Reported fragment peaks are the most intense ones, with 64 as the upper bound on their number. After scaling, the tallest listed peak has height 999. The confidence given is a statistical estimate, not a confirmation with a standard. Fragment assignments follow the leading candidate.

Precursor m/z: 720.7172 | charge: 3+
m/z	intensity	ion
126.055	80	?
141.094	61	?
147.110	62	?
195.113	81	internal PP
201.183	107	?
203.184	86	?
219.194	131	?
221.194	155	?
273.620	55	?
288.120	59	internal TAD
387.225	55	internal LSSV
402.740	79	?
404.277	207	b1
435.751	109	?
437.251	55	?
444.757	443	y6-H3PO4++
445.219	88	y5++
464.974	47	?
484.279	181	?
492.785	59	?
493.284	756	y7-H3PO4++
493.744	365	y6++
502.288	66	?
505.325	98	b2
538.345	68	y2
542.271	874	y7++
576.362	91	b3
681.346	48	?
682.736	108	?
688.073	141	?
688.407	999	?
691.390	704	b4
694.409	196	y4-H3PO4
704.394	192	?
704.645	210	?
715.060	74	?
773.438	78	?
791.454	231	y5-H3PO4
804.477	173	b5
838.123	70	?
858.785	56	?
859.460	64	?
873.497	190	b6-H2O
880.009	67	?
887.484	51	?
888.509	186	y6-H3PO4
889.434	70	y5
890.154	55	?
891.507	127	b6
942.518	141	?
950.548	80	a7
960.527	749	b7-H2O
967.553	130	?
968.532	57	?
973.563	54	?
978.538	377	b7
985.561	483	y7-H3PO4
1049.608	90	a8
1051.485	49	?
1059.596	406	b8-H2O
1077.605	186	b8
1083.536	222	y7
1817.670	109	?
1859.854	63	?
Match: (itraq8)-VTADLSSVPPPSS(ph)SK(itraq8) - 55%; (itraq8)-VTADLSSVPPPS(ph)SSK(itraq8) - 30%; (itraq8)-VTADLSSVPPPSSS(ph)K(itraq8) - 10%
Same sequence; the site is what is uncertain.
Measured neutral mass: 2159.130 Da

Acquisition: The specimen is from Phaeodactylum tricornutum. Recorded for this sample: material: cells; fraction: fraction 2. MS used: LTQ Orbitrap Velos.